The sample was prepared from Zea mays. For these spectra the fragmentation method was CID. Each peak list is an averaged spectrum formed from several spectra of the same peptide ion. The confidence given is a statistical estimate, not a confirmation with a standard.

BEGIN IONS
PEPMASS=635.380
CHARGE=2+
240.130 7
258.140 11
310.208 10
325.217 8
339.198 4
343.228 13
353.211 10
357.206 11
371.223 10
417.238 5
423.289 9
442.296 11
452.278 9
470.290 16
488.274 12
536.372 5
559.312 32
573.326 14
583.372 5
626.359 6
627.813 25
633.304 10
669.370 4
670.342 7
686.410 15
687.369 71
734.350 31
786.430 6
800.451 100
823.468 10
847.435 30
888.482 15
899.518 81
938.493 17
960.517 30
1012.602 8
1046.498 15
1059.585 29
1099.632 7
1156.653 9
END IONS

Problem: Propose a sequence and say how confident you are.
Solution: LGSIVIQAALER
Match confidence: secure, 99%

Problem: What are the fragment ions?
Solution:
y7	800.451
y8	899.518
y6	687.369
y5	559.312
b5	470.290
a4	343.228
y4	488.274
int(GSIV)	357.206
a5	442.296
b3	258.140
b4-H2O	353.211
b4	371.223
b5-H2O	452.278
y11	1156.653
y9	1012.602
y6-NH3	670.342
b3-H2O	240.130
y10	1099.632
prec-H2O++	626.359
y3	417.238
b6	583.372

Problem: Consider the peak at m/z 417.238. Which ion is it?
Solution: For m/z 417.238, the assignment is y3: the last 3 residues (LER), charge 1+.

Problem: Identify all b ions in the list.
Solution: b3, b4, b5 and b6.

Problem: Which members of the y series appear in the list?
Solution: y3, y4, y5, y6, y7, y8, y9, y10 and y11.